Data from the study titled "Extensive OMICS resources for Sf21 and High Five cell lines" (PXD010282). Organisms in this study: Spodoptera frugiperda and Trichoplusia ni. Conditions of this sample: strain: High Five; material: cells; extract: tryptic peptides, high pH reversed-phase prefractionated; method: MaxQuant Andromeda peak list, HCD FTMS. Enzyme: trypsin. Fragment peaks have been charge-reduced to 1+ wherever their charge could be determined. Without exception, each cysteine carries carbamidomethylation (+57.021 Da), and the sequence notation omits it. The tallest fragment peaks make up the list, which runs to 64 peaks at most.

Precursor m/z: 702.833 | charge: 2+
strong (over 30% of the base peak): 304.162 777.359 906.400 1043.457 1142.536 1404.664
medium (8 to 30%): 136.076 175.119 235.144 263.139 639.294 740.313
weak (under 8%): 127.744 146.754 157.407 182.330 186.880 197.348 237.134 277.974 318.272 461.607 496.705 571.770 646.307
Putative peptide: YVVHEMNIDER (firm, 99%)
Mods: none | Calculated monoisotopic mass: 1403.6503 Da | Share of listed intensity explained: 85% | Bond coverage: 7 of 10 | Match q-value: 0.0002 | Observed mass: 1403.651 Da | Order taken from the database: Y1-V2, N7-D9
Fragment ions:
y1	175.119
y2	304.162
y5	646.307
y6	777.359
y7	906.400
y8	1043.457
y9	1142.536
y9++	571.770
b2	263.139
a2	235.144
precursor	1404.664
internal-VH	237.134
Imm-Y	136.076